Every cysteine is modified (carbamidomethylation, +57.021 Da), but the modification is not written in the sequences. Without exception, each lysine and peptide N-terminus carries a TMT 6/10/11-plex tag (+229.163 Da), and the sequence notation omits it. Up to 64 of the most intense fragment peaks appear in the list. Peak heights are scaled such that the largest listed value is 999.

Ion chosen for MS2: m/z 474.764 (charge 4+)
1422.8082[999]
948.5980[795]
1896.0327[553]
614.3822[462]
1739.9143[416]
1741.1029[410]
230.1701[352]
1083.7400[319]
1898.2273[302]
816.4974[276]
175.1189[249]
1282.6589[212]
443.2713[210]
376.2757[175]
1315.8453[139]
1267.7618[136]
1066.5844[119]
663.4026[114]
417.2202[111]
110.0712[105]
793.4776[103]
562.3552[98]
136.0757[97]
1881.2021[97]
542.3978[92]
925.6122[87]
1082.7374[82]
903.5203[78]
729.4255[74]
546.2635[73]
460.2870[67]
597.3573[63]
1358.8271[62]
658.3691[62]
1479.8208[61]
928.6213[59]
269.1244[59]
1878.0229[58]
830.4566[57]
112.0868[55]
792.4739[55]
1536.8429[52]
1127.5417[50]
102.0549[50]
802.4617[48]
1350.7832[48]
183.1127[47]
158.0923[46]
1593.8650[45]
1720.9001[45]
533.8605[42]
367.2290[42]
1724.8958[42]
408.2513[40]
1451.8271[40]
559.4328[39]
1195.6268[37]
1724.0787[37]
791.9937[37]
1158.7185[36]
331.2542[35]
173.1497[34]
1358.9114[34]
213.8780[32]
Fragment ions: y(1) +R (175.1189), y(4) +GGQ (417.2202), y(5) +E (546.2635), y(6) +K (903.5203), y(7) +Y (1066.5844), y(8) +E (1195.6268), y(9) +S (1282.6589), b(3) +RLD (614.3822), b(5) +SE (830.4566), b(7) +YK (1350.7832), b(8) +E (1479.8208), b(9) +G (1536.8429), b(10) +G (1593.8650), y(1)-NH3 (158.0923), b(3)-NH3 (597.3573), a(5) (802.4617), a(8) (1451.8271), p (1896.0327), immonium E (102.0549), immonium R-NH3 (112.0868), immonium Y (136.0757), intact tag (230.1701)
Top hit: RLDSEYKEGGQR
Posterior probability: 0.99
Mods: only the fixed ones | Chemical formula: C75[13C]8H136N22[15N]2O26 | Theoretical neutral mass: 1895.0267 Da | Intensity explained: 32% | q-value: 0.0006 | Protein match: Transmembrane protein 19 (TMEM19, Q96HH6) | Position in protein: 120-131 | Protein's organism: Homo sapiens | Precursor neutral mass: 1895.027 Da | Residues the ladder does not order: R1-D3

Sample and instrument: The sample analysed here came from Homo sapiens. Sample conditions: material: esophageal biopsy; multiplexed: Barrett's esophagus, paired adjacent normal and non-Barrett's control biopsies. Proteins were subjected to digestion with trypsin. Instrument | Q Exactive HF-X. Note that fragments of known charge are reported as if singly charged.